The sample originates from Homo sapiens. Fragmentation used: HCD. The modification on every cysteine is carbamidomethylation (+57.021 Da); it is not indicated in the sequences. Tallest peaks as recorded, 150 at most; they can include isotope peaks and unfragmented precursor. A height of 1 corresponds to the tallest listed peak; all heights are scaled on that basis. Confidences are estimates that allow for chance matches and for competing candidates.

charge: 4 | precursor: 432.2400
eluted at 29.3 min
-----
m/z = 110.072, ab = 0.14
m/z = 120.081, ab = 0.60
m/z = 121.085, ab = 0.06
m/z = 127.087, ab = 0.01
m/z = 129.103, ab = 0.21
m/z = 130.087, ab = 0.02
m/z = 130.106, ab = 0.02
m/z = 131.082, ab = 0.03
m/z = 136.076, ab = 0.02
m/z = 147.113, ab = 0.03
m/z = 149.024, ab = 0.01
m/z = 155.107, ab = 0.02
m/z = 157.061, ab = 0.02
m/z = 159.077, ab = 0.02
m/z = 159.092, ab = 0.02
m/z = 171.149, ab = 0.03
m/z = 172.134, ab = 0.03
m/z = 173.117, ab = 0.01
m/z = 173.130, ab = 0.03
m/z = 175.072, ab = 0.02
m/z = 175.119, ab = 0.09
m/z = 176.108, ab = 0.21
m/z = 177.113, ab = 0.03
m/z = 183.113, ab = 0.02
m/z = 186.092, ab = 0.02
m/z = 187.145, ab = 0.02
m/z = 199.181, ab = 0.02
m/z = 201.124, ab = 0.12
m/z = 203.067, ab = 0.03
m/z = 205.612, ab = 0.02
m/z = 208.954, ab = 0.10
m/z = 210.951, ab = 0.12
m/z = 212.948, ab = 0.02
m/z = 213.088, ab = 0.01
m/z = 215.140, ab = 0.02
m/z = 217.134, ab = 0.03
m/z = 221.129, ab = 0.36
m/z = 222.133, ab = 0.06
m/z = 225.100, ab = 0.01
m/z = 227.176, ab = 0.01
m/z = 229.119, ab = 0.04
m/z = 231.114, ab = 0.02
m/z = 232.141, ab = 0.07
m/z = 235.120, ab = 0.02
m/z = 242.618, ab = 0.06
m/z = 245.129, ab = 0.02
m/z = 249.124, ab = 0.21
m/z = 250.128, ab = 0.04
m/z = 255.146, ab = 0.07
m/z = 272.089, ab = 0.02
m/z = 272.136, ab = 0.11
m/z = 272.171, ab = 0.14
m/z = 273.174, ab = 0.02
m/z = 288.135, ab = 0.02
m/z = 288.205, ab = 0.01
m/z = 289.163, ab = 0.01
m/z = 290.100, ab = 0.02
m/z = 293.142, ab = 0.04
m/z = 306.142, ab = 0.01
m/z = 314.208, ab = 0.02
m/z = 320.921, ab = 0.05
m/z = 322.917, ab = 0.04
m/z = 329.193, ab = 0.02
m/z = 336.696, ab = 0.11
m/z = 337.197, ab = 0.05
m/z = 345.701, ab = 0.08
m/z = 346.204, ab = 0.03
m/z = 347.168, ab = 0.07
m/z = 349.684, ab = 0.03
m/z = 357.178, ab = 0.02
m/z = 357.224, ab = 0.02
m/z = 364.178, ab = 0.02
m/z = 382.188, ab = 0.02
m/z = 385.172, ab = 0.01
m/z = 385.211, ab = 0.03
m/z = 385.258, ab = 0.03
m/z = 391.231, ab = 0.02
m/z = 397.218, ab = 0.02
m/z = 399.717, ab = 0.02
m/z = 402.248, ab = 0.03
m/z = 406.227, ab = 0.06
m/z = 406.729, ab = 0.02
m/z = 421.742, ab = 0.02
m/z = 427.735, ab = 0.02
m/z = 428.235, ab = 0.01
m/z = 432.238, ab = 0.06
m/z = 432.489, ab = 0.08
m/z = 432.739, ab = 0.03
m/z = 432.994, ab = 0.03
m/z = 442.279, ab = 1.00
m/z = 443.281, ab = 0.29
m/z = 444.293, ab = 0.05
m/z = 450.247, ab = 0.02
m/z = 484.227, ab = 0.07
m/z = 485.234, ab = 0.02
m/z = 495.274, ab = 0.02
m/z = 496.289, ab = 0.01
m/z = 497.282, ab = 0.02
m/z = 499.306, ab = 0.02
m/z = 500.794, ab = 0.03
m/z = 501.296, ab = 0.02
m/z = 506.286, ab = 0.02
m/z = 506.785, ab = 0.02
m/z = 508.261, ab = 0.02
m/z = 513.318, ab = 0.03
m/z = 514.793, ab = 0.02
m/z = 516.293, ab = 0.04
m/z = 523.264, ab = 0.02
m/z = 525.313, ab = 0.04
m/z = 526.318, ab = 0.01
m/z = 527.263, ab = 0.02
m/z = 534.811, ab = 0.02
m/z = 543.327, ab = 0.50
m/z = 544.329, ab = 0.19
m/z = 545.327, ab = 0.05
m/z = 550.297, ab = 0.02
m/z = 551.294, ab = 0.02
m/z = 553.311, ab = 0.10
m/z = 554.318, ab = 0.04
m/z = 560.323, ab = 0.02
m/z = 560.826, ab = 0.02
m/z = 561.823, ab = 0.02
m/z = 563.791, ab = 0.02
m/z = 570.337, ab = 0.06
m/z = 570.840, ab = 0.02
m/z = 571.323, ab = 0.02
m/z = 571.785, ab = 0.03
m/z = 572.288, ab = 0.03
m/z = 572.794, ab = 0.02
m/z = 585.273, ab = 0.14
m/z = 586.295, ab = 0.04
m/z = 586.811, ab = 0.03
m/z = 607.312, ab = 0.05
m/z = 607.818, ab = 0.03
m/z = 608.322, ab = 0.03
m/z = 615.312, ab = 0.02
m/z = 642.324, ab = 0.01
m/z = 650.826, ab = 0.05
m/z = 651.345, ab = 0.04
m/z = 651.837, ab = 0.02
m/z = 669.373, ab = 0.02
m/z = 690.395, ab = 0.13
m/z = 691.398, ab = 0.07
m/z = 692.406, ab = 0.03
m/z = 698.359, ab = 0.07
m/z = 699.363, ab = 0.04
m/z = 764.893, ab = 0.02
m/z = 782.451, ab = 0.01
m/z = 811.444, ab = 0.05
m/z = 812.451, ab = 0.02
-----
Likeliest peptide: RDIKSDSILLTHDGR (90%)
Modifications: none
Monoisotopic mass: 1724.9169 Da
Share of listed intensity explained: 19%
Bond coverage: 10 of 14
From protein: Serine/threonine-protein kinase PAK 4 (PAK4, O96013)
Location: 439-453
Organism: Homo sapiens
Precursor neutral mass: 1724.931 Da
Order not shown by the fragments: R1-D2, I3-K4, S5-D6, S7-I8
Identified fragments: 175.12 [y1], 232.14 [y2], 347.17 [y3], 484.23 [y4], 242.62 [y4(2+)], 585.27 [y5], 293.14 [y5(2+)], 698.36 [y6], 349.68 [y6(2+)], 811.44 [y7], 406.23 [y7(2+)], 506.29 [y9(2+)], 607.31 [y11(2+)], 272.14 [b2], 513.32 [b4], 514.79 [b9(2+)], 690.40 [b12(2+)], 397.22 [y7-H2O(2+)], 497.28 [y9-H2O(2+)], 496.29 [b4-NH3], 357.22 [a3], 427.74 [precursor-H2O(4+)], 432.24 [precursor(4+)], 110.07 [imm H], 406.73 [y7(2+) isotope], 432.49 [precursor(4+) isotope], 432.74 [precursor(4+) 2nd isotope], 485.23 [y4 isotope], 506.79 [y9(2+) isotope], 607.82 [y11(2+) isotope], 608.32 [y11(2+) 2nd isotope], 699.36 [y6 isotope], 812.45 [y7 isotope]